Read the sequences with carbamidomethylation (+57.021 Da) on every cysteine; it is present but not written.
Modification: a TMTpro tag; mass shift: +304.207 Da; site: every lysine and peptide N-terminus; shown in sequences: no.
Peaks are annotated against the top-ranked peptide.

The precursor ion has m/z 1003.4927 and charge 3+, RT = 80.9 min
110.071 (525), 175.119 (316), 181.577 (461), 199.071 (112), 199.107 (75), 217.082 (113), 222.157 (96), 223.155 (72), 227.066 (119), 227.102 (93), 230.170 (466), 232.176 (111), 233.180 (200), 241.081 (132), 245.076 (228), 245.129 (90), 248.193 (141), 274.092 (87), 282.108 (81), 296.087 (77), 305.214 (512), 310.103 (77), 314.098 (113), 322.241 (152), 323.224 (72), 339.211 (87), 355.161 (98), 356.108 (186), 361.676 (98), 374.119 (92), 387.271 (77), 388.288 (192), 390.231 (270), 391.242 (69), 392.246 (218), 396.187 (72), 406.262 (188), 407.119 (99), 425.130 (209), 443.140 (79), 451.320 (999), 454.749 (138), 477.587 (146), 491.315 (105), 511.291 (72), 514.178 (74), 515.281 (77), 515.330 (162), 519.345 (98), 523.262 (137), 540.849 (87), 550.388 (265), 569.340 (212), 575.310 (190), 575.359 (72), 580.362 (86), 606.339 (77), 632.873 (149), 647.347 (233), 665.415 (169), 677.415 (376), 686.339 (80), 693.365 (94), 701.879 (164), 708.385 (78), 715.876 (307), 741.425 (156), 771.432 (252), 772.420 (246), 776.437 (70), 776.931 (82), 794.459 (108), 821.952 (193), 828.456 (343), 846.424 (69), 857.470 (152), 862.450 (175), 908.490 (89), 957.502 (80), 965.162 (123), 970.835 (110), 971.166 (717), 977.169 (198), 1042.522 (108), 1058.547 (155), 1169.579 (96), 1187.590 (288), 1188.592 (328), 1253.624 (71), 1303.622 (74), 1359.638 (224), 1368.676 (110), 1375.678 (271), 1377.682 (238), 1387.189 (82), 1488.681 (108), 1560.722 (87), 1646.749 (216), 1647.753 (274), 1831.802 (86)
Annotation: y1 (175.12); cleaved tag (305.21); y3 (387.27); b1 (406.26); y4 (515.33); b2 (519.35); b4^2 (540.85); b5-H3PO4^2 (575.36); b6-H3PO4^2 (632.87); y6 (741.43); y7 (828.46); b11-H3PO4^2 (862.45); y8 (957.50); prec-H3PO4^3 (970.84); y9 (1058.55); y10-H2O (1169.58); y10 (1187.59); y10 iso1 (1188.59); y12 (1359.64); b20-H3PO4^2 (1368.68); y13 (1488.68); y15 (1646.75); y15 iso1 (1647.75)
Sequence: TLKES[Phospho]DSAEGDETESPEQLVR
Certainty: confident
PTMs: phosphorylation on S5
Chemical formula: C110[13C]14H205N28[15N]4O51P
Calculated mass: 3007.4520 Da
Explained intensity: 25%
Backbone bonds with an ion: 14 of 20

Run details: The biological material was derived from Mus musculus. Sample conditions: material: bone marrow-derived macrophages. Digestion of the proteins employed trypsin. Setup: Orbitrap Eclipse, HCD.